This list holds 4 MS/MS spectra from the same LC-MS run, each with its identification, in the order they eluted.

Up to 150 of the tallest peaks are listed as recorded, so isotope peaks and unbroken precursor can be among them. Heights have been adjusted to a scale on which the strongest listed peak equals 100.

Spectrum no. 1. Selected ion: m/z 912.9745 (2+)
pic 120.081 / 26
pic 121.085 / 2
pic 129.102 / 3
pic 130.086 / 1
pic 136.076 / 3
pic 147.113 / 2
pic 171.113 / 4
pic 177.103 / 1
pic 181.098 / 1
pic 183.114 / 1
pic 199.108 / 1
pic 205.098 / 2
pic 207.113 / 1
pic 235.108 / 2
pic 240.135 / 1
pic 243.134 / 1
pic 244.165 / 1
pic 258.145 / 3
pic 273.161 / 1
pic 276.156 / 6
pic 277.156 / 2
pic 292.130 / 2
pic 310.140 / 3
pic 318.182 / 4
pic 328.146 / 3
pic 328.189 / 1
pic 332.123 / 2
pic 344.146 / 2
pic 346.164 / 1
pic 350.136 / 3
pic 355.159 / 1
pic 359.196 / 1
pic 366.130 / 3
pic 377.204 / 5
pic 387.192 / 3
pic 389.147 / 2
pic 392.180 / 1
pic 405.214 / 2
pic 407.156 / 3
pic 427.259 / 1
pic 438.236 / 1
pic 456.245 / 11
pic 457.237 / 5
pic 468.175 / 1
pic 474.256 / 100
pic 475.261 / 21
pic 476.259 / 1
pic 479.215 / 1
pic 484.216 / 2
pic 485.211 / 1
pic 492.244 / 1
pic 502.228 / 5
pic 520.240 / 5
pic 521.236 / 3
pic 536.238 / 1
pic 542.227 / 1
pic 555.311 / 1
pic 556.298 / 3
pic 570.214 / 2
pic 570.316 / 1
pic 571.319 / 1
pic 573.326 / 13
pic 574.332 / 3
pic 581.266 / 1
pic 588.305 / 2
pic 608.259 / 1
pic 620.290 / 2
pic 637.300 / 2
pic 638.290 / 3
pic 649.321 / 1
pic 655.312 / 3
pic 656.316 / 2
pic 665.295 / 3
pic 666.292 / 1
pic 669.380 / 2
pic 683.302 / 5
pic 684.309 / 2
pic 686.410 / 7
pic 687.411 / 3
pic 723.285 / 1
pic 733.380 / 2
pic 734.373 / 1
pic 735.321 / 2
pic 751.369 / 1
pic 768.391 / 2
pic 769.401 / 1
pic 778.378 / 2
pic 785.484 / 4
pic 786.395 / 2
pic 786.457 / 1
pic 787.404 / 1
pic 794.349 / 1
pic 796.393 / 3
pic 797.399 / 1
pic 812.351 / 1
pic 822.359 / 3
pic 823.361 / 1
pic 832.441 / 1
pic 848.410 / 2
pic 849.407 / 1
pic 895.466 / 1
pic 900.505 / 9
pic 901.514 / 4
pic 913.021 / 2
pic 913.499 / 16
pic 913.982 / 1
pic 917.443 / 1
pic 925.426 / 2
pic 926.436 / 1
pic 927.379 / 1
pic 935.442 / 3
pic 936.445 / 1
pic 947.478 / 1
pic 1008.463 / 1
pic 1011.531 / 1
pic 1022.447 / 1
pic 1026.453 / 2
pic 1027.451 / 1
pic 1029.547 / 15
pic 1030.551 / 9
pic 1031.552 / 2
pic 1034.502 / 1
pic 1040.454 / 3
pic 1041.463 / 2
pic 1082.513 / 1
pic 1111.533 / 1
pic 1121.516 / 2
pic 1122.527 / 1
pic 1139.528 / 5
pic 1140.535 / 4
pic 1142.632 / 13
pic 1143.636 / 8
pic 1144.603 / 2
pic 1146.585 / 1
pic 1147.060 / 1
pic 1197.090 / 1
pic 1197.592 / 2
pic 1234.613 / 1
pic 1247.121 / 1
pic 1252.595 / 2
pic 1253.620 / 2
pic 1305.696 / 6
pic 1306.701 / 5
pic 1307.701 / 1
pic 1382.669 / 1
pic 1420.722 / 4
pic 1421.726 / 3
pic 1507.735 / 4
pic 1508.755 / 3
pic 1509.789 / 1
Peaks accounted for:
- 147.113: y(1) +K
- 276.156: y(2) +E
- 377.204: y(3) +T
- 474.256: y(4) +P
- 573.326: y(5) +V
- 686.410: y(6) +L
- 785.484: y(7) +V
- 900.505: y(8) +D
- 1029.547: y(9) +E
- 1142.632: y(10) +L
- 1305.696: y(11) +Y
- 1420.722: y(12) +D
- 171.113: b(2) +LG
- 318.182: b(3) +F
- 405.214: b(4) +S
- 520.240: b(5) +D
- 683.302: b(6) +Y
- 796.393: b(7) +L
- 925.426: b(8) +E
- 1040.454: b(9) +D
- 1139.528: b(10) +V
- 129.102: y(1)-H2O
- 130.086: y(1)-NH3
- 258.145: y(2)-H2O
- 359.196: y(3)-H2O
- 456.245: y(4)-H2O
- 555.311: y(5)-H2O
- 556.298: y(5)-NH3
- 669.380: y(6)-NH3
- 1011.531: y(9)-H2O
- 502.228: b(5)-H2O
- 665.295: b(6)-H2O
- 778.378: b(7)-H2O
- 1022.447: b(9)-H2O
- 1121.516: b(10)-H2O
- 492.244: a(5)
- 655.312: a(6)
- 768.391: a(7)
- 1111.533: a(10)
- 177.103: internal GF-CO
- 181.098: internal PT-H2O
- 199.108: internal PT
- 205.098: internal GF
- 207.113: internal FS-CO
- 235.108: internal FS
- 243.134: internal LE
- 277.156: internal YL
- 292.130: internal GFS
- 328.189: internal DVL
- 332.123: internal FSD-H2O
- 344.146: internal EDV
- 350.136: internal FSD
- 366.130: internal SDY
- 392.180: internal DYL
- 407.156: internal GFSD
- 427.259: internal DVLV
- 479.215: internal SDYL
- 120.081: F immonium
- 136.076: Y immonium
- 121.085: F immonium isotope
- 475.261: y(4) isotope
- 574.332: y(5) isotope
- 656.316: a(6) isotope
- 666.292: b(6)-H2O isotope
- 684.309: b(6) isotope
- 687.411: y(6) isotope
- 769.401: a(7) isotope
- 797.399: b(7) isotope
- 901.514: y(8) isotope
- 926.436: b(8) isotope
- 1030.551: y(9) isotope
- 1031.552: y(9) 2nd isotope
- 1041.463: b(9) isotope
- 1122.527: b(10)-H2O isotope
- 1140.535: b(10) isotope
- 1143.636: y(10) isotope
- 1306.701: y(11) isotope
- 1307.701: y(11) 2nd isotope
- 1421.726: y(12) isotope
Peptide call: LGFSDYLEDVLVPTEK
Conf.: fairly high, 90%
Could also be: none in contention
Intensity explained: 76% | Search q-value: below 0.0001 | Source protein: Transcription termination/antitermination protein NusG (nusG, F0RA35)

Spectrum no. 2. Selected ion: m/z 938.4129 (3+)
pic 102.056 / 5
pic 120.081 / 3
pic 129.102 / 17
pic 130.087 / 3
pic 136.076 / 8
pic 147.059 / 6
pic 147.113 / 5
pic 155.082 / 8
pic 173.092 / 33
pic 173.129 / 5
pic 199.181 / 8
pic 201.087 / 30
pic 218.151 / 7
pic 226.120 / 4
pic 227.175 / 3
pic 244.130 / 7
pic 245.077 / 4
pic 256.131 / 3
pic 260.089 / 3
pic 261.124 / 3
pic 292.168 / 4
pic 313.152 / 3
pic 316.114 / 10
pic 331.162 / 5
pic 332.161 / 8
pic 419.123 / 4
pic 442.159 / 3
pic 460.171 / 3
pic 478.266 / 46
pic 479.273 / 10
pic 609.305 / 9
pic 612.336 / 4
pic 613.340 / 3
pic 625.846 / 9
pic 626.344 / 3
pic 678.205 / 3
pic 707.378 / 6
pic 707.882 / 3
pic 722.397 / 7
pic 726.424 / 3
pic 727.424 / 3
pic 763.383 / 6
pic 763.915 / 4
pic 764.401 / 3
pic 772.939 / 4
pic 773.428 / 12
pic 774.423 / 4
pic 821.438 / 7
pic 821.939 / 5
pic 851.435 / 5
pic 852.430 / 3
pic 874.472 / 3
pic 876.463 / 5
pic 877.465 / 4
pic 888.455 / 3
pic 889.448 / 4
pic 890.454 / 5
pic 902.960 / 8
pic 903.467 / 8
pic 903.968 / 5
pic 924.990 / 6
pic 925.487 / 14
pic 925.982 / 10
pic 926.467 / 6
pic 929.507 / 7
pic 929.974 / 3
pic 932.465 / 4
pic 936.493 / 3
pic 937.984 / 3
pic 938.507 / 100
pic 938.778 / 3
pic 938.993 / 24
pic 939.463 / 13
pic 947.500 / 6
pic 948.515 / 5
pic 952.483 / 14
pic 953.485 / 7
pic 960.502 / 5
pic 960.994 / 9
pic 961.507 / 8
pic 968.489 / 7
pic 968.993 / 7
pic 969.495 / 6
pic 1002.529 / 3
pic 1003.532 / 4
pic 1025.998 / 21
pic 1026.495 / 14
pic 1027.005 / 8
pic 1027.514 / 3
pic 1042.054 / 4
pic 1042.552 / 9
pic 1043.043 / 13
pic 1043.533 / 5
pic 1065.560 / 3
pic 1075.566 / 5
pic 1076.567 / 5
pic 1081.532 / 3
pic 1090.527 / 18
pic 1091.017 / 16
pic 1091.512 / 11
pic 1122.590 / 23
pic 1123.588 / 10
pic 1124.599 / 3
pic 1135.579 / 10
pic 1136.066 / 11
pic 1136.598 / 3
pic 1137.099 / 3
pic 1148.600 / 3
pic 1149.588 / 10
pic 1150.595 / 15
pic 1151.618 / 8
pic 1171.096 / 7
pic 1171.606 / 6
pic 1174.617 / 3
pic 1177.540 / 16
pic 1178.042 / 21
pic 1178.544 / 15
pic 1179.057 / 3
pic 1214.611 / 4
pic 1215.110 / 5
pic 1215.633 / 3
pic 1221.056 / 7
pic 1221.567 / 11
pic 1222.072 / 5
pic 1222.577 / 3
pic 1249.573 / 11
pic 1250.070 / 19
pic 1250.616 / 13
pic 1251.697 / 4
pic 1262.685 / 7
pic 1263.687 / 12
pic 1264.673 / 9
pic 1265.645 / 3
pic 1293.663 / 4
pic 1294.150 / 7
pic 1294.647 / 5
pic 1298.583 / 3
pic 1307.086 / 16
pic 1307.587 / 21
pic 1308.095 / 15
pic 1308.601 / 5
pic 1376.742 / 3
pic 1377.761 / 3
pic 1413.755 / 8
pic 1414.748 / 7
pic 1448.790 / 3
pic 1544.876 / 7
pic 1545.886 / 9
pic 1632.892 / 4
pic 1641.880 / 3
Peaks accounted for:
- 147.113: y(1) +K
- 218.151: y(2) +A
- 478.266: y(4) +PY
- 609.305: y(5) +M
- 722.397: y(6) +L
- 851.435: y(7) +E
- 952.483: y(8) +T
- 1065.560: y(9) +I
- 1122.590: y(10) +G
- 625.846: y(11)++ +K
- 1413.755: y(12) +Y
- 707.378: y(12)++
- 763.915: y(13)++ +I
- 1641.880: y(14) +D
- 821.438: y(14)++
- 902.960: y(15)++ +Y
- 968.489: y(16)++ +M
- 1025.998: y(17)++ +D
- 1090.527: y(18)++ +E
- 1177.540: y(19)++ +C[+71.0371]
- 1221.056: y(20)++ +S
- 1249.573: y(21)++ +G
- 1307.086: y(22)++ +D
- 201.087: b(2) +AE
- 316.114: b(3) +D
- 460.171: b(5) +GS
- 129.102: y(1)-H2O
- 130.087: y(1)-NH3
- 1081.532: y(18)-H2O++
- 442.159: b(5)-H2O
- 173.092: a(2)
- 245.077: internal ED
- 260.089: internal DGS
- 261.124: internal PY
- 292.168: internal YK
- 332.161: internal PYA
- 419.123: internal C[+71.0371]ED
- 102.056: E immonium
- 136.076: Y immonium
- 479.273: y(4) isotope
- 626.344: y(11)++ isotope
- 707.882: y(12)++ isotope
- 821.939: y(14)++ isotope
- 852.430: y(7) isotope
- 903.467: y(15)++ isotope
- 903.968: y(15)++ 2nd isotope
- 953.485: y(8) isotope
- 968.993: y(16)++ isotope
- 969.495: y(16)++ 2nd isotope
- 1026.495: y(17)++ isotope
- 1027.005: y(17)++ 2nd isotope
- 1027.514: y(17)++ 3rd isotope
- 1123.588: y(10) isotope
- 1124.599: y(10) 2nd isotope
- 1178.042: y(19)++ isotope
- 1178.544: y(19)++ 2nd isotope
- 1221.567: y(20)++ isotope
- 1222.072: y(20)++ 2nd isotope
- 1222.577: y(20)++ 3rd isotope
- 1250.070: y(21)++ isotope
- 1307.587: y(22)++ isotope
- 1308.095: y(22)++ 2nd isotope
- 1308.601: y(22)++ 3rd isotope
- 1414.748: y(12) isotope
Peptide call: AEDGSC[+71.0371]EDMYDIYKGITELMPYAK
Conf.: fairly high, 90%
Could also be: none in contention
Source protein: Xylose isomerase domain-containing protein TIM barrel (Celly_1666, F0RAT4)

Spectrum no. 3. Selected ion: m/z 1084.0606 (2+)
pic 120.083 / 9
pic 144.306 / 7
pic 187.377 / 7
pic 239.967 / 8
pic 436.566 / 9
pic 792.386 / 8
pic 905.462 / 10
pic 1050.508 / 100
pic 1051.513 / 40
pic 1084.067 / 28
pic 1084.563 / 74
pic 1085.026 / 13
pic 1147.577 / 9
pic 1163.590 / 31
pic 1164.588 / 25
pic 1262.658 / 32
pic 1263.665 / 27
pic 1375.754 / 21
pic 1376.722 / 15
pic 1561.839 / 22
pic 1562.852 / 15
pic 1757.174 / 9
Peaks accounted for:
- 1050.508: y(8)
- 1163.590: y(9) +I
- 1262.658: y(10) +V
- 1375.754: y(11) +L
- 1561.839: y(12) +W
- 792.386: b(7)
- 905.462: b(8) +L
- 1084.067: prec++
- 120.083: F immonium
- 1051.513: y(8) isotope
- 1164.588: y(9) isotope
- 1263.665: y(10) isotope
- 1562.852: y(12) isotope
Peptide call: VGTANYWLVIPLTFC[+71.0371]ENR
Conf.: fairly high, 90%
Could also be: none in contention
Source protein: Altronate dehydratase (Celly_0420, F0RIC9)

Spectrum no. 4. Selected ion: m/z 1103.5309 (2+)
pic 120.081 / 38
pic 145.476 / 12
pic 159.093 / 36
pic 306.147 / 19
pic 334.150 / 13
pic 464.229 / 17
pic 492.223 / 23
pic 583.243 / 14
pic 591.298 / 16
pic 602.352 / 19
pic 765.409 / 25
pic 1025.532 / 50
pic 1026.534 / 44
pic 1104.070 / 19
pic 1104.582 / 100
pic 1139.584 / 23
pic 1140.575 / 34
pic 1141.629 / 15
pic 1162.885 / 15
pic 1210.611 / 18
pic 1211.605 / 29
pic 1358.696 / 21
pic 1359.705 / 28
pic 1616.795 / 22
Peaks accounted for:
- 602.352: y(5)
- 765.409: y(6) +Y
- 1025.532: y(8) +PY
- 1139.584: y(9) +N
- 1210.611: y(10) +A
- 306.147: b(3) +TGF
- 492.223: b(4) +W
- 591.298: b(5) +V
- 464.229: a(4)
- 120.081: F immonium
- 159.093: W immonium
- 1026.534: y(8) isotope
Peptide call: TGFWVEEFANPYYNLLDK
Conf.: fairly high, 90%
Could also be: none in contention
Intensity explained: 50% | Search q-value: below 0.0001 | Source protein: ThiJ/PfpI domain-containing protein (Celly_2840, F0RBK7)

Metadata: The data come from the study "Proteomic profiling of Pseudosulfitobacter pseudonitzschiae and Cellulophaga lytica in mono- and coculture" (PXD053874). Species in the dataset: Cellulophaga lytica and Pseudosulfitobacter pseudonitzschiae. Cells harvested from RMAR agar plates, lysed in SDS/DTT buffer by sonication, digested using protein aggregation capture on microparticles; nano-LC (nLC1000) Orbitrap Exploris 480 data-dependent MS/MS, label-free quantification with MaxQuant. Sample details: material: cells from agar colonies; medium: RMAR agar (1.2% agar). Proteins were digested with trypsin. Precursors were fragmented using HCD; instrument: Orbitrap Exploris 480.